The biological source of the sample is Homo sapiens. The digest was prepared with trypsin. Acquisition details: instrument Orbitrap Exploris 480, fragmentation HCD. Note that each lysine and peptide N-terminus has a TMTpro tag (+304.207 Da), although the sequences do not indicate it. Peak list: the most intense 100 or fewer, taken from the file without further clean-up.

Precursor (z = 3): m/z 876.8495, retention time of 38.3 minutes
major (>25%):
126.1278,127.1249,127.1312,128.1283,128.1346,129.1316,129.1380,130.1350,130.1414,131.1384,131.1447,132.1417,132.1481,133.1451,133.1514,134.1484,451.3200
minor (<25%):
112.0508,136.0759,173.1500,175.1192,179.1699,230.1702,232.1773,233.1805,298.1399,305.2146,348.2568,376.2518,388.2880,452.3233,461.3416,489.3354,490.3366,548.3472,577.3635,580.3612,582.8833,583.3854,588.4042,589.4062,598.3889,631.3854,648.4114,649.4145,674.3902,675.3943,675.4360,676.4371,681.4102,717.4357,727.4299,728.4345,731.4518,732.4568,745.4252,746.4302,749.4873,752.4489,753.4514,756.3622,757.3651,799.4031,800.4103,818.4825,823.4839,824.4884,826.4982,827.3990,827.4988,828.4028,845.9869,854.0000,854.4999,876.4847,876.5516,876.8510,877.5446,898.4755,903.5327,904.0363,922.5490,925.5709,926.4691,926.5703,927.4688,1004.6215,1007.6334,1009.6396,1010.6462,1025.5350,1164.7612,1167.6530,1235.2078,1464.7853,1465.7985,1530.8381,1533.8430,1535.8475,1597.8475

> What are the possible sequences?
ALVSGKPAESSAVAATEK [99%]

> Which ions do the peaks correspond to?
y1 at 451.3200 | y2 at 580.3612 | y3 at 681.4102 | y4 at 752.4489 | y5 at 823.4839 | y6 at 922.5490 | y9 at 1167.6530 | y12 at 1464.7853 | b1 at 376.2518 | b2 at 489.3354 | b3 at 588.4042 | b4 at 675.4360 | b5 at 732.4568 | b6 at 1164.7612 | b6++ at 582.8833 | b9++ at 731.4518 | b11++ at 818.4825 | b12++ at 854.0000 | b13++ at 903.5327 | a1 at 348.2568 | a2 at 461.3416 | parent+++ at 876.8510 | int. PAE at 298.1399 | int. SGK at 577.3635 | whole tag at 305.2146 | reporter at 126.1278 | reporter at 127.1249 | reporter at 127.1312 | reporter at 128.1283 | reporter at 128.1346 | reporter at 129.1316 | reporter at 129.1380 | reporter at 130.1350 | reporter at 130.1414 | reporter at 131.1384 | reporter at 131.1447 | reporter at 132.1417 | reporter at 132.1481 | reporter at 133.1451 | reporter at 133.1514 | reporter at 134.1484 | y1 M+1 at 452.3233 | b2 M+1 at 490.3366 | b6++ M+1 at 583.3854 | b3 M+1 at 589.4062 | b4 M+1 at 676.4371 | y4 M+1 at 753.4514 | y5 M+1 at 824.4884 | b12++ M+1 at 854.4999 | b13++ M+1 at 904.0363 | y12 M+1 at 1465.7985

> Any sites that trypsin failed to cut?
Zero missed sites.